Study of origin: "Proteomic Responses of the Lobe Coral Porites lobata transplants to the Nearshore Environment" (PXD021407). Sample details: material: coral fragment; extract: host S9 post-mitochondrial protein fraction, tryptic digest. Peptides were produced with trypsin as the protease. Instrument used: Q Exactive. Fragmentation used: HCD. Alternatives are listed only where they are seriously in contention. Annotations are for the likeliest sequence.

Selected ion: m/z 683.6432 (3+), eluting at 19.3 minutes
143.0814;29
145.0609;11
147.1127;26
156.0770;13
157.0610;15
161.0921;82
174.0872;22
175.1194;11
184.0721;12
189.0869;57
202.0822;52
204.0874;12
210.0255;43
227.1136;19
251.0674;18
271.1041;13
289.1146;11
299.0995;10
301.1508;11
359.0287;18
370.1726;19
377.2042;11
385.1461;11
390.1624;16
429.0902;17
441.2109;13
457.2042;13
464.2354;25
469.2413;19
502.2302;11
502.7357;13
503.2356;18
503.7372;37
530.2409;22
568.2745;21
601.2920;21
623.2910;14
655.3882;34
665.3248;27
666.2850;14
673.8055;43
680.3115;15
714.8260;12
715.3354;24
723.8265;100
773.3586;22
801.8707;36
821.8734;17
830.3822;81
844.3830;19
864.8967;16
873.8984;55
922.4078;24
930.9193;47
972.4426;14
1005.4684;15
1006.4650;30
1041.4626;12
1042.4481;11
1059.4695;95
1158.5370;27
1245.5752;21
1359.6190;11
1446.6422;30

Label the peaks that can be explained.
147.1127 y1 +K, 377.2042 y3 +TE, 464.2354 y4 +S, 601.2920 y5 +H, 301.1508 y5++, 715.3354 y6 +N, 844.3830 y7 +E, 972.4426 y8 +Q, 1059.4695 y9 +S, 530.2409 y9++, 1158.5370 y10 +V, 1245.5752 y11 +S, 623.2910 y11++, 1359.6190 y12 +N, 680.3115 y12++, 1446.6422 y13 +S, 723.8265 y13++, 773.3586 y14++ +V, 801.8707 y15++ +G, 830.3822 y16++ +G, 873.8984 y17++ +S, 930.9193 y18++ +N, 189.0869 b2 +TS, 390.1624 b4 +NS, 1041.4626 y9-H2O, 1042.4481 y9-NH3, 714.8260 y13-H2O++, 821.8734 y16-NH3++, 864.8967 y17-H2O++, 922.4078 y18-NH3++, 161.0921 a2, 145.0609 int. SG, 174.0872 int. SN-CO, 184.0721 int. SN-H2O, 202.0822 int. SN, 271.1041 int. SNS-H2O, 289.1146 int. SNS

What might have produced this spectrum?
TSNSGGVSNSVSQENHSTEK 0.99

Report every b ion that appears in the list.
b2 and b4.

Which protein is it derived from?
SUMO-activating enzyme subunit 1 (PLOB_00023558, A0ABN8NMJ0), residues 19 to 38.

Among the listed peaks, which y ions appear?
y1, y3, y4, y5, y6, y7, y8, y9, y10, y11, y12, y13, y14, y15, y16, y17 and y18.